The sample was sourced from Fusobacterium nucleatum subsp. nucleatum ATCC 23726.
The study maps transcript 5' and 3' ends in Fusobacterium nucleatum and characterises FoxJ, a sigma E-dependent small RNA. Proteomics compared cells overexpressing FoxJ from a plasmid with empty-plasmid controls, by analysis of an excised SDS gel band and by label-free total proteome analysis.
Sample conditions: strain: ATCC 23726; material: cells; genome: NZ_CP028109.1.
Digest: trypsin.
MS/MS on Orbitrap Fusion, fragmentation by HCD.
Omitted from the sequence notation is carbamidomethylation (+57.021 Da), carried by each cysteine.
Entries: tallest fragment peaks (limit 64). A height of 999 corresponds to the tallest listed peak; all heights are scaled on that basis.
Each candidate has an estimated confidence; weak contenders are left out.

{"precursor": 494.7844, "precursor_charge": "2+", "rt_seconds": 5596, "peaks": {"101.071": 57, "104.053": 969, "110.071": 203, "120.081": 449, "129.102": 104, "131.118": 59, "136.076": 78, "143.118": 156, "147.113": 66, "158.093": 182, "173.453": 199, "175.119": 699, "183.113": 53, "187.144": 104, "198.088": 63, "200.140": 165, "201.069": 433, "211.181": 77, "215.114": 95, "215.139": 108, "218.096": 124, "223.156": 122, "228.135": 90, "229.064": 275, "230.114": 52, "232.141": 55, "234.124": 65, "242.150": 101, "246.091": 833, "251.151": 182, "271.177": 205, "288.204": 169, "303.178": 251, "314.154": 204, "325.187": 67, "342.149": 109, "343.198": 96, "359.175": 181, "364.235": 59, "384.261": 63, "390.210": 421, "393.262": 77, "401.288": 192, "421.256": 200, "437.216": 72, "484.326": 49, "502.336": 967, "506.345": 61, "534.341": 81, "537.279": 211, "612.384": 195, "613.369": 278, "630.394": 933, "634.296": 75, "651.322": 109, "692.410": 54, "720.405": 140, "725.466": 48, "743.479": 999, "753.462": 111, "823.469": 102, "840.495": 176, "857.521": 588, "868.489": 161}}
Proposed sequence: MNLQTLLR
Estimated probability: 99%
Chemical formula: C42H77N13O12S; Calculated monoisotopic mass: 987.5535 Da; Precursor error: +0.7 ppm; Intensity explained: 65%; Source protein: DAK2 domain fusion protein YloV (degV, D5REZ9); Position in protein: 444-451; Observed mass: 987.554 Da; Order not shown by the fragments: none
Fragment ions:
m/z 101.071: imm(Q)
m/z 104.053: imm(M)
m/z 158.093: y1-NH3
m/z 175.119: y1
m/z 187.144: TL-CO internal
m/z 200.140: NL-CO internal
m/z 215.139: TL internal
m/z 218.096: a2
m/z 228.135: NL internal
m/z 229.064: b2-NH3
m/z 230.114: QT internal
m/z 242.150: LQ internal
m/z 246.091: b2
m/z 271.177: y2-NH3
m/z 288.204: y2
m/z 325.187: LQT-H2O internal
m/z 342.149: b3-NH3
m/z 343.198: LQT internal
m/z 359.175: b3
m/z 384.261: y3-NH3
m/z 401.288: y3
m/z 484.326: y4-H2O
m/z 502.336: y4
m/z 612.384: y5-H2O
m/z 613.369: y5-NH3
m/z 630.394: y5
m/z 725.466: y6-H2O
m/z 743.479: y6
m/z 840.495: y7-NH3
m/z 857.521: y7
Looks chimeric with: GLIHIGEINFSAGR (3+), giving y2 232.141, y3 303.178, y4 390.210, b4 421.256, b5 534.341, y5 537.279, y6 651.322, b7 720.405